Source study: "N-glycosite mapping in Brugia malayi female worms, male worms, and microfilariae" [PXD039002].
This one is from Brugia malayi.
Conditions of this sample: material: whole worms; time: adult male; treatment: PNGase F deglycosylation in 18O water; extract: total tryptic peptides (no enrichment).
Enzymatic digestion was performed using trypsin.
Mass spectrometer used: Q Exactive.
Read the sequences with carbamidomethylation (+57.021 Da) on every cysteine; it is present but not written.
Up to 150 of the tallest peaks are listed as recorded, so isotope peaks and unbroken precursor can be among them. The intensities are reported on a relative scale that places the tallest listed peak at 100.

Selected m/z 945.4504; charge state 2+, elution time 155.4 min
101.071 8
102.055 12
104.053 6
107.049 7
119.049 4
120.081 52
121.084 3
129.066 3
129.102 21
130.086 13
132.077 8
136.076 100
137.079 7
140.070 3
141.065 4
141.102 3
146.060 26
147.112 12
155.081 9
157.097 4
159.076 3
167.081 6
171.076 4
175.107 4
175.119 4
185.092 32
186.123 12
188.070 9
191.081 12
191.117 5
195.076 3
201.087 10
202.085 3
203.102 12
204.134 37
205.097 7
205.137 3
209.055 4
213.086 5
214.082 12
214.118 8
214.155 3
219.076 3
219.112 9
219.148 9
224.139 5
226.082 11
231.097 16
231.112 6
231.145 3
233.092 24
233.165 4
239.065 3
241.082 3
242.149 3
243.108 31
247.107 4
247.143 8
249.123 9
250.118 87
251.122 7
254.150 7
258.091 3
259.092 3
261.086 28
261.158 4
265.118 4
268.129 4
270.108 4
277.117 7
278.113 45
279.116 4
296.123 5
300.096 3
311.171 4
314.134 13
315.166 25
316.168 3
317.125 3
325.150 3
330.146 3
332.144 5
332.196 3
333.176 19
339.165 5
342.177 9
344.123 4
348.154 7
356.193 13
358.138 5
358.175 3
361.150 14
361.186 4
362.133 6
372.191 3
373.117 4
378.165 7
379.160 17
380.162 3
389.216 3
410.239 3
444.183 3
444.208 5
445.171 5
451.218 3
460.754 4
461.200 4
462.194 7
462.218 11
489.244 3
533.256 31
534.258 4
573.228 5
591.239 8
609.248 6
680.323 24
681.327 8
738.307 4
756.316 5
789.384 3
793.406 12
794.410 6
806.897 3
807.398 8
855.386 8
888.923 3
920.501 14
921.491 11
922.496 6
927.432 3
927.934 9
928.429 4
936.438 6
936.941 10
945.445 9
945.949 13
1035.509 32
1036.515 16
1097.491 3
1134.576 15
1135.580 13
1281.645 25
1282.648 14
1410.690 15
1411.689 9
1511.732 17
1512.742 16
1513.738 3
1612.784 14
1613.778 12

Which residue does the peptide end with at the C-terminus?
Lysine (K)

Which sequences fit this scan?
1. NYTTEFVNQLFAEEGK | firm

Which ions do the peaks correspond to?
- 101.071: imm Q
- 102.055: imm E
- 120.081: imm F
- 121.084: imm F isotope
- 129.102: y1-H2O+
- 130.086: y1-NH3+
- 136.076: imm Y
- 137.079: imm Y isotope
- 147.112: y1+
- 175.107: TT-CO internal
- 185.092: TT-H2O internal
- 186.123: y2-H2O+
- 191.117: FA-CO internal
- 201.087: AE internal
- 203.102: TT internal
- 204.134: y2+
- 205.137: y2+ isotope
- 213.086: TE-H2O internal
- 214.118: VN internal
- 214.155: QL-CO internal
- 219.112: FA internal
- 219.148: FV-CO internal
- 231.097: TE internal
- 233.165: LF-CO internal
- 241.082: EE-H2O internal
- 242.149: QL internal
- 243.108: NQ internal
- 247.107: YT-H2O internal
- 247.143: FV internal
- 249.123: EF-CO internal
- 250.118: a2+
- 251.122: a2+ isotope
- 259.092: EE internal
- 261.086: b2-NH3+
- 261.158: LF internal
- 265.118: YT internal
- 277.117: EF internal
- 278.113: b2+
- 279.116: b2+ isotope
- 314.134: TTE-H2O internal
- 315.166: y3-H2O+
- 316.168: y3-H2O+ isotope
- 330.146: FAE-H2O internal
- 332.144: TTE internal
- 332.196: LFA internal
- 333.176: y3+
- 342.177: VNQ internal
- 348.154: FAE internal
- 356.193: NQL internal
- 361.150: b3-H2O+
- 361.186: FVN internal
- 362.133: b3-NH3+
- 378.165: TEF internal
- 379.160: b3+
- 380.162: b3+ isotope
- 389.216: QLF internal
- 444.208: y4-H2O+
- 462.194: b4-H2O+
- 462.218: y4+
- 489.244: FVNQ internal
- 533.256: y5+
- 534.258: y5+ isotope
- 591.239: b5-H2O+
- 609.248: b5+
- 680.323: y6+
- 681.327: y6+ isotope
- 738.307: b6-H2O+
- 756.316: b6+
- 793.406: y7+
- 794.410: y7+ isotope
- 806.897: y14++
- 855.386: b7+
- 936.438: precursor-H2O++
- 936.941: precursor-NH3++
- 945.445: precursor++
- 945.949: precursor++ isotope
- 1035.509: y9+
- 1036.515: y9+ isotope
- 1097.491: b9+
- 1134.576: y10+
- 1135.580: y10+ isotope
- 1281.645: y11+
- 1282.648: y11+ isotope
- 1410.690: y12+
- 1411.689: y12+ isotope
- 1511.732: y13+
- 1512.742: y13+ isotope
- 1513.738: y13+ 2nd isotope
- 1612.784: y14+
- 1613.778: y14+ isotope

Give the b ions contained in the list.
b2, b3, b5, b6, b7 and b9.

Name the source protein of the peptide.
ATP-dependent 6-phosphofructokinase (bma-pfk-1.1.1, A0A0H5S305), residues 703 to 718; the same sequence is also encoded elsewhere (other genes: 1).